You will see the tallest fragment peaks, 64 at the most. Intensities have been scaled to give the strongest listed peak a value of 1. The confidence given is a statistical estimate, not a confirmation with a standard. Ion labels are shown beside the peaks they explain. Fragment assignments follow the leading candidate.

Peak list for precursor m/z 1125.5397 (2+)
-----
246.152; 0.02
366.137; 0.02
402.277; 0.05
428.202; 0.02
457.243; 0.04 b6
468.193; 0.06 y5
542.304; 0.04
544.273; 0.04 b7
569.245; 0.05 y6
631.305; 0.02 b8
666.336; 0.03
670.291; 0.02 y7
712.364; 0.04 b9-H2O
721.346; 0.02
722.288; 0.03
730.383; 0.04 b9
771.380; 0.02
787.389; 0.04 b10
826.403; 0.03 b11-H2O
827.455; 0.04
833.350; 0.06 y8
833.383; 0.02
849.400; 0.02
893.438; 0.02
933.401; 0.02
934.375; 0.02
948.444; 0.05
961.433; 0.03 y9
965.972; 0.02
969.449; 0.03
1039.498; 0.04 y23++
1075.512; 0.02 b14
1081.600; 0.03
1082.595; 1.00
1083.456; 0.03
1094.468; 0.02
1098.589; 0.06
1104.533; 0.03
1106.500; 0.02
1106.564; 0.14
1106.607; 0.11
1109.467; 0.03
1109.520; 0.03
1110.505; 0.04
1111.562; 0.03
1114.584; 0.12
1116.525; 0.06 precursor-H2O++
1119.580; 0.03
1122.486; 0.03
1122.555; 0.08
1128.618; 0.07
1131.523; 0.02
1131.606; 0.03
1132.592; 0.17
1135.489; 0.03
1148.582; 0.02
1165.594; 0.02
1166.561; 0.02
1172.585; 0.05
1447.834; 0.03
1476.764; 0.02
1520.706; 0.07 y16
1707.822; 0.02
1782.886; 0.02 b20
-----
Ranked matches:
#1 ATGGGLSSVGGGSSTIKYTTTSSSS [0.99]
Chemical formula: C91H152N26O40 | Mass error: -0.5 ppm | Intensity explained: 20% | Bonds covered: 12 of 24 | Source protein: Keratin, type II cytoskeletal 6B (KRT6B, P04259) | Observed mass: 2249.065 Da | Peptide ends: one end was not made by the enzyme | Order not fixed by the main ion series: A1-T2, G3-L6, G11-S14, T15-I16, T21-S25

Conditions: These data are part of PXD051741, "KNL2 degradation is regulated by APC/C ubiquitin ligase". The material is from Arabidopsis thaliana. Experimental condition: extract: IgG bead affinity purification, in-gel tryptic digest. The protease used was trypsin. Data were collected on maXis.